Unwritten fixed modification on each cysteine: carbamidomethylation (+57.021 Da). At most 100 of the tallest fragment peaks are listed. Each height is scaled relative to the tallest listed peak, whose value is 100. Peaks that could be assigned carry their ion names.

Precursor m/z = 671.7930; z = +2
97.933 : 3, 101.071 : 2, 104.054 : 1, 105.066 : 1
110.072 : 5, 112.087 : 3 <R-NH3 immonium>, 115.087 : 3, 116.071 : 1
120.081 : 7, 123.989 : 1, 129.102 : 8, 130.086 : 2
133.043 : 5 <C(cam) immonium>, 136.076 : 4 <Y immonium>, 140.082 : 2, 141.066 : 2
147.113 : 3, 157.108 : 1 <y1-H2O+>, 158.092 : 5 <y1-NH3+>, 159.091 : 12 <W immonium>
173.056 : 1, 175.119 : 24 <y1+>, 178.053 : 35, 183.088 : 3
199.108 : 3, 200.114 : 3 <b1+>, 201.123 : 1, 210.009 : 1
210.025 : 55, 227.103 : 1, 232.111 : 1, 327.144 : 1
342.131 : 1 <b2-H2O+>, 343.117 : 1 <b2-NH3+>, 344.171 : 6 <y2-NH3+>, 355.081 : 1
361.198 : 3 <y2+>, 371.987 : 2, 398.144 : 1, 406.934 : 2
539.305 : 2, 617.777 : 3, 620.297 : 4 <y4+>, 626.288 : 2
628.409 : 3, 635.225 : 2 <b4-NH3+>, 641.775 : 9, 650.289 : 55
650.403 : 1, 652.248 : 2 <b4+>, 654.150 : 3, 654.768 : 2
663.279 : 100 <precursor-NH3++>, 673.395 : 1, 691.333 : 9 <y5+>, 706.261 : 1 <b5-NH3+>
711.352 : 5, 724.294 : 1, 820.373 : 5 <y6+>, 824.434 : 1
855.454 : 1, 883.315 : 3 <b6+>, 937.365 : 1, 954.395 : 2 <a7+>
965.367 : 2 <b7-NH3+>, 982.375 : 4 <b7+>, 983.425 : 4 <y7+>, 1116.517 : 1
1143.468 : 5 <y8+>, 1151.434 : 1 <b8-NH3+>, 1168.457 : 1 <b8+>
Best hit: [+43.0058]-RCYEACVWR (confidence 85%)
Molecular formula: C56H83N19O16S2 | Precursor mass error: +0.6 ppm | Backbone bonds with an ion: 8 of 8 | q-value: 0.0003 | Protein match: Uncharacterized protein (NEMVEDRAFT_v1g248768, A7T626) | Observed mass: 1341.571 Da | Order taken from the database: none

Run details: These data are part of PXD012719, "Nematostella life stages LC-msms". Sample from Nematostella vectensis. Proteolysis was carried out with trypsin. Instrument: Q Exactive, HCD.